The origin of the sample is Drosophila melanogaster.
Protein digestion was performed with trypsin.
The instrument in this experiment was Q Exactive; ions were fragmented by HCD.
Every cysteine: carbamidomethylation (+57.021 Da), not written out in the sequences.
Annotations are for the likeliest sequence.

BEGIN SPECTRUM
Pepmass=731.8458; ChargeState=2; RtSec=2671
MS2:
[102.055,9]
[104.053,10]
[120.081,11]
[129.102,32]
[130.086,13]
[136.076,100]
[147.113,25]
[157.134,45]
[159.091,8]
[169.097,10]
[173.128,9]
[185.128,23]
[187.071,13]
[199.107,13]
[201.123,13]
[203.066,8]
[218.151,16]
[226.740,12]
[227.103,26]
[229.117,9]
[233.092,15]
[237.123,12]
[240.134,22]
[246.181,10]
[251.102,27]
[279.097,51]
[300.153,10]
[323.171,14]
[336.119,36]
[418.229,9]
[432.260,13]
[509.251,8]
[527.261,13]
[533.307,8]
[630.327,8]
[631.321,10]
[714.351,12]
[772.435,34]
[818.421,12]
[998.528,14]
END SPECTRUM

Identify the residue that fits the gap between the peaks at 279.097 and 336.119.
The spacing comes out at 57.022. That corresponds to glycine (G), residue mass 57.021.

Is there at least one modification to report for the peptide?
No reportable modification.

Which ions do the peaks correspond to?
[(147.113, "y1 +K"), (246.181, "y2 +V"), (432.260, "y3 +W"), (533.307, "y4 +T"), (772.435, "y7 +PAA"), (998.528, "y9 +PE"), (279.097, "b2 +YD"), (336.119, "b3 +G"), (129.102, "y1-H2O"), (130.086, "y1-NH3"), (251.102, "a2"), (169.097, "int(PA)"), (187.071, "int(GE)"), (199.107, "int(EP-CO)"), (227.103, "int(EP)"), (240.134, "int(PAA)"), (527.261, "int(PAATW)"), (102.055, "imm(E)"), (136.076, "imm(Y)"), (159.091, "imm(W)")]

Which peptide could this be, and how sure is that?
YDGEPEPAATWVK
Estimated confidence: 99%
Other candidates: -

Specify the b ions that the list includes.
b2 and b3.

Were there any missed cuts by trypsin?
No, none.